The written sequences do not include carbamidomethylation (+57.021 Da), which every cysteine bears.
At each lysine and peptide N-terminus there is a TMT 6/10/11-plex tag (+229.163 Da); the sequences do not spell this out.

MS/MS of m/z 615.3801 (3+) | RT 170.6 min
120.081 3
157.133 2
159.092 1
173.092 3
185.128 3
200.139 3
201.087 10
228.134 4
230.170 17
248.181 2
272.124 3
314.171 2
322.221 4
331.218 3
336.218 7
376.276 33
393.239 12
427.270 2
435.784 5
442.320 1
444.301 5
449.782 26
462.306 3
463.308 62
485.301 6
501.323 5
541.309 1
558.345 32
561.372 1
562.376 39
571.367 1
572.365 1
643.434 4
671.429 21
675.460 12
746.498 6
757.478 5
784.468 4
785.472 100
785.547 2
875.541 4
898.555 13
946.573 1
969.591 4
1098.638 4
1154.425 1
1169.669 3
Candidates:
  TIGGINIAEALVSK 0.99
Mods: only the fixed ones
Chemical formula: C77[13C]8H148N18[15N]2O24
Calculated mass: 1843.1184 Da
Intensity explained: 83%
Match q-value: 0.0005
Neutral mass: 1843.118 Da
Order taken from the database: none
Matched peaks: 157.133 int(IA-CO), 173.092 int(AE-CO), 185.128 int(IA), 200.139 int(IN-CO), 201.087 int(AE), 228.134 int(IN), 230.170 tag ion, 272.124 int(AEA), 314.171 int(IAE), 331.218 b1, 376.276 y1, 444.301 b2, 463.308 y2, 501.323 b3, 558.345 b4, 562.376 y3, 643.434 a5, 671.429 b5, 675.460 y4, 746.498 y5, 757.478 a6, 785.472 b6, 875.541 y6, 898.555 b7, 946.573 y7, 969.591 b8, 1098.638 b9, 1169.669 b10

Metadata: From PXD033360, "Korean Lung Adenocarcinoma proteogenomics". Taxonomy: Homo sapiens. Sample details: material: lung tissue; clinical group: never-smoker lung adenocarcinoma without EGFR or ALK alteration; extract: tryptic peptides, high-pH reversed-phase fraction, global proteome; fraction: 21. The proteins underwent trypsin digestion. Instrument used: Q Exactive. Fragmentation used: HCD.